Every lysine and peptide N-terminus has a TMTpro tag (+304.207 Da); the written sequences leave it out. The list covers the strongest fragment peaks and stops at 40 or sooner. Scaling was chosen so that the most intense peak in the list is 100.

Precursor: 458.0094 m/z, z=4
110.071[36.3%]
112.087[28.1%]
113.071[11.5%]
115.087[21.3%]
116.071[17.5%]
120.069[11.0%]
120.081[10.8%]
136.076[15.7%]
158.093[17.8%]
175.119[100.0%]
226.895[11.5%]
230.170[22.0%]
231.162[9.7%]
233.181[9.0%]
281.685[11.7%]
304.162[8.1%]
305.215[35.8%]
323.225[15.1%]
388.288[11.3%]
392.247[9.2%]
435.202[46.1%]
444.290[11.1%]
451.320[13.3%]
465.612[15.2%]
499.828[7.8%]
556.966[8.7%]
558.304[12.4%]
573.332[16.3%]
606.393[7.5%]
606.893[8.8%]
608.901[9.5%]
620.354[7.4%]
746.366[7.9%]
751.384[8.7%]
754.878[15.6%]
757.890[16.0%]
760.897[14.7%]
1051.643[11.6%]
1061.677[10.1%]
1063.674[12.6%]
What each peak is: {"y1": 175.119, "y2": 304.162, "y3": 435.202, "b1^2+": 231.162, "b7^3+": 465.612, "y1-17": 158.093, "b2-17": 573.332, "imm. R-17": 112.087, "cleaved tag": 305.215}
Rank 1: REVASKDMER (prob. 0.90)
Error: -2.0 ppm | Share of listed intensity explained: 41% | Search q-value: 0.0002 | Source protein: Nuclear valosin-containing protein-like (NVL, O15381) | Location: 373-382 | Protein's organism: Homo sapiens

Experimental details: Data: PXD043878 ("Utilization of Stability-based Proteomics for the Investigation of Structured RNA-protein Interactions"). This sample is of Homo sapiens origin. The sample: strain: LNCaP; material: nuclear lysate. Protein cleavage by trypsin. Spectra were recorded on Orbitrap Exploris 480 using HCD fragmentation.